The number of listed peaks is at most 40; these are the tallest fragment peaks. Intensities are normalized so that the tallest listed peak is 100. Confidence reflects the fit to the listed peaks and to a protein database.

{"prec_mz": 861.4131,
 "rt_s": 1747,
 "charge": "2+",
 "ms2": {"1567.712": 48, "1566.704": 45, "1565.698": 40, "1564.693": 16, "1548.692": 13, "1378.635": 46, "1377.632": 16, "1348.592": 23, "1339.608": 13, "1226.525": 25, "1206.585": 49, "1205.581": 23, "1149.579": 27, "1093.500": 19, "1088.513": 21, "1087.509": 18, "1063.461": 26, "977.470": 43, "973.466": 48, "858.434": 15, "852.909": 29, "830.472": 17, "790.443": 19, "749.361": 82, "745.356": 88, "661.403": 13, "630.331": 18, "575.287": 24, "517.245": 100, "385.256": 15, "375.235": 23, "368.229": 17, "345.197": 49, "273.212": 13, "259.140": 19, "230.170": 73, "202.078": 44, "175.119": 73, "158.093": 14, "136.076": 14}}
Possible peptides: {"(+229.16)-N(+0.98)GDIDIDNMEVTR": "99%"}
Calculated mass: 1720.8141 Da | Precursor mass error: -1.4 ppm | Matched intensity: 55% | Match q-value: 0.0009 | Neutral mass: 1720.812 Da
Annotated peaks: 158.09 y1-NH3; 175.12 y1; 230.17 whole tag; 259.14 y2-NH3; 345.20 b1; 375.24 y3; 517.25 b3; 630.33 b4; 745.36 b5; 749.36 y6; 858.43 b6; 973.47 b7; 977.47 y8; 1087.51 b8; 1088.51 b8 iso1; 1205.58 y10; 1377.63 y12

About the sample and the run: Sample source (organism): Chryseobacterium sp. P567. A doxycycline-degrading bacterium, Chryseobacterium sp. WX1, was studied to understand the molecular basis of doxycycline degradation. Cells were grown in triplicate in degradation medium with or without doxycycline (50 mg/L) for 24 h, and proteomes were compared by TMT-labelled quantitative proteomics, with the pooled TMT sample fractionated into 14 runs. The proteins had been digested by trypsin. The peptide ions were fragmented by HCD; the mass spectrometer was Orbitrap Exploris 480.